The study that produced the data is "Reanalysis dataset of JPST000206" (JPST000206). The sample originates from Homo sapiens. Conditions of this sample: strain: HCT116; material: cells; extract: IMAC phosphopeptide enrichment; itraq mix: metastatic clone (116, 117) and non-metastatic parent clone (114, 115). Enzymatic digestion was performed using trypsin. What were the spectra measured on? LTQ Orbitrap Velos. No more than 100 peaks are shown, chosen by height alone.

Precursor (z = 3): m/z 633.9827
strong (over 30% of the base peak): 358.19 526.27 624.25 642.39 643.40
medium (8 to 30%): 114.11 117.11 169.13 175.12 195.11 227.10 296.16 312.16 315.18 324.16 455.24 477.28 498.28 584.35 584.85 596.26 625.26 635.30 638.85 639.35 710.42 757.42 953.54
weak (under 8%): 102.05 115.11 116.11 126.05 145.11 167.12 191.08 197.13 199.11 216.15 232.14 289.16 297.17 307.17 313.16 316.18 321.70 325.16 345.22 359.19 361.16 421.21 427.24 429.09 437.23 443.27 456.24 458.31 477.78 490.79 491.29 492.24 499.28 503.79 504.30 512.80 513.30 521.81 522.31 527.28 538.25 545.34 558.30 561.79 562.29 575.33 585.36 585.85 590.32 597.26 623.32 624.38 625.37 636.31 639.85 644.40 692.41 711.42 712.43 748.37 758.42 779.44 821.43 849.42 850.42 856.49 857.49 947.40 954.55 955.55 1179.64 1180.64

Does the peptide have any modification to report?
Modified: yes (an iTRAQ 4-plex tag on the N-terminus and phosphorylation on S3).

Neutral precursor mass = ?
1898.926 Da. Working: subtract the proton mass 1.00728 from the m/z, then multiply by 3.

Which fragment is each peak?
immonium E = 102.05 | reporter = 114.11 | reporter = 115.11 | reporter = 116.11 | reporter = 117.11 | cleaved tag = 145.11 | internal PP-CO = 167.12 | internal PV-CO = 169.13 | y1 = 175.12 | internal PP = 195.11 | internal PV = 197.13 | internal PE-CO = 199.11 | internal PE = 227.10 | b1 = 232.14 | b2 = 289.16 | internal PVD = 312.16 | internal PVD+i = 313.16 | y6^2 = 321.70 | internal PPE = 324.16 | internal PPE+i = 325.16 | y3 = 345.22 | b3-H3PO4 = 358.19 | b3-H3PO4+i = 359.19 | internal PPEP = 421.21 | b4-H3PO4 = 455.24 | b4-H3PO4+i = 456.24 | y4 = 458.31 | y9^2 = 477.28 | y9^2+i = 477.78 | internal PAPPE = 492.24 | b5-H3PO4 = 526.27 | b5-H3PO4+i = 527.28 | internal PEPVD = 538.25 | y5 = 545.34 | y11^2 = 590.32 | a5 = 596.26 | a5+i = 597.26 | b5 = 624.25 | y6-H2O = 624.38 | b5+i = 625.26 | y6-NH3 = 625.37 | internal PPEPVD = 635.30 | internal PPEPVD+i = 636.31 | y12^2 = 638.85 | y12^2+i = 639.35 | y12^2+2i = 639.85 | y6 = 642.39 | y6+i = 643.40 | y6+2i = 644.40 | y7 = 757.42 | y7+i = 758.42 | b8-H3PO4 = 849.42 | b8-H3PO4+i = 850.42 | y8 = 856.49 | y8+i = 857.49 | b8 = 947.40 | y9 = 953.54 | y9+i = 954.55 | y9+2i = 955.55 | y11 = 1179.64 | y11+i = 1180.64

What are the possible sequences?
(itraq4)-SGS(ph)PAPPEPVDPSLGLR
Certainty: 99%
Not ruled out: none close

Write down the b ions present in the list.
b1, b2, b5 and b8.

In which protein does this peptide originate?
BAI1-associated protein 3 (BAIAP3, O94812), residues 113 to 129.